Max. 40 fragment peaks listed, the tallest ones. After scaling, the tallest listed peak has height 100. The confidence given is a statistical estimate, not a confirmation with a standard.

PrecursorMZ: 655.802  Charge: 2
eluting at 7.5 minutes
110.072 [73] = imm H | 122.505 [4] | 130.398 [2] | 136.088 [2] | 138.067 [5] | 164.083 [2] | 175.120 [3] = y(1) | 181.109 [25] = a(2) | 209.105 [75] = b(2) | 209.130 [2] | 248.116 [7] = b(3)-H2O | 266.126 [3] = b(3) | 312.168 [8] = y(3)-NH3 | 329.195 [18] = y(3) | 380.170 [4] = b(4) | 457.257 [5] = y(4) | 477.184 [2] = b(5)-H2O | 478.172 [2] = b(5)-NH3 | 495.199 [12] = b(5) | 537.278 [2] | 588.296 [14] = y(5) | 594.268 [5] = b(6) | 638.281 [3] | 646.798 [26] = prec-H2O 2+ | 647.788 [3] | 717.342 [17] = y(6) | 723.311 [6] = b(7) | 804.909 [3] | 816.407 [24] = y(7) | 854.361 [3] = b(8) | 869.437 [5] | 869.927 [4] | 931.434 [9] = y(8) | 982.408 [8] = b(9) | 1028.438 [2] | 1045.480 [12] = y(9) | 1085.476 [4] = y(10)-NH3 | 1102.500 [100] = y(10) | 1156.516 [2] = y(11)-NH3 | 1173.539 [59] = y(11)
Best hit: HAGNDVEMQPGR
P(correct): 0.99
Modified residues: none; Intensity explained: 93%; Bond coverage: 10 of 11; From protein: Acetyl-coenzyme A synthetase (acs, A0A4P6HJB5); Residues: 230-241; Measured neutral mass: 1309.589 Da; Residues whose order the peaks leave open: P10-G11

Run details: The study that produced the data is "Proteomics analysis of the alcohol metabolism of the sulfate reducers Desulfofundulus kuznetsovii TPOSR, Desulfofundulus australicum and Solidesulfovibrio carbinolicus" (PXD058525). Conditions of this sample: material: cells; genotype: wild type; treatment: electron donor: ethanol; dose: 20 mM; medium: sulfate basal medium with cobalt and vitamin B12; time: mid-exponential phase. Peptides were produced with trypsin as the protease. Data were collected with HCD fragmentation on Orbitrap Exploris 480.